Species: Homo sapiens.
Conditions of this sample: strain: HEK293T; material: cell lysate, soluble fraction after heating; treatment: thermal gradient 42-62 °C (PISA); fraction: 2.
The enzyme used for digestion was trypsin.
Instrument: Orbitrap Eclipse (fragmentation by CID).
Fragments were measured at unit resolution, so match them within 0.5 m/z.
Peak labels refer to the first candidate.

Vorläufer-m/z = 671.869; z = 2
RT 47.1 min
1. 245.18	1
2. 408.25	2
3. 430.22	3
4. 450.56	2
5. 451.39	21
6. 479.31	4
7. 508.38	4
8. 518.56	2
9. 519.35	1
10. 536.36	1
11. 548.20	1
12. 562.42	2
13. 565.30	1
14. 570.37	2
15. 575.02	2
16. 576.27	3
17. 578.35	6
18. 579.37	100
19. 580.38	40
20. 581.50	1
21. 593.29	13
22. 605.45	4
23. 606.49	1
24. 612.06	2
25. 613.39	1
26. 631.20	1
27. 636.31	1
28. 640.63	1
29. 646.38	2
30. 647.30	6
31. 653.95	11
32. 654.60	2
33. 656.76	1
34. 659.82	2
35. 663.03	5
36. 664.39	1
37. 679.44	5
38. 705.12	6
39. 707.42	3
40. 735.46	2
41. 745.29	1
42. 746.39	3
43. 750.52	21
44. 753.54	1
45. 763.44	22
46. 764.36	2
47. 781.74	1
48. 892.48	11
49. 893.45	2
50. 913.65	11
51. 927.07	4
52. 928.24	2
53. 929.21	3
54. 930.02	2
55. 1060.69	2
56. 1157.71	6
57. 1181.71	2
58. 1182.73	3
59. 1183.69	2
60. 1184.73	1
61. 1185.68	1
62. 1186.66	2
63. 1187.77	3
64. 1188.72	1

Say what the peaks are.
y1 451.39
y3 679.44
y4 750.52
y5 913.65
y7 1157.71
y7^2 579.37
b4 430.22
b5 593.29
b7 763.44
b8 892.48
b5-NH3 576.27
b6-NH3 647.30
b7-NH3 746.39
parent-H2O^2 663.03
b7 M+1 764.36
b8 M+1 893.45

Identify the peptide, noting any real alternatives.
GQPFYAVEK(+304.21)
Conf.: almost certain

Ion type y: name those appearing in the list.
y1, y3, y4, y5 and y7.

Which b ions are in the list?
b4, b5, b7 and b8.

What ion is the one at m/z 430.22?
m/z 430.22 is b4: the first 4 residues (GQPF), charge 1+.

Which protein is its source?
Lipoma-preferred partner (LPP, Q93052), residues 453 to 461.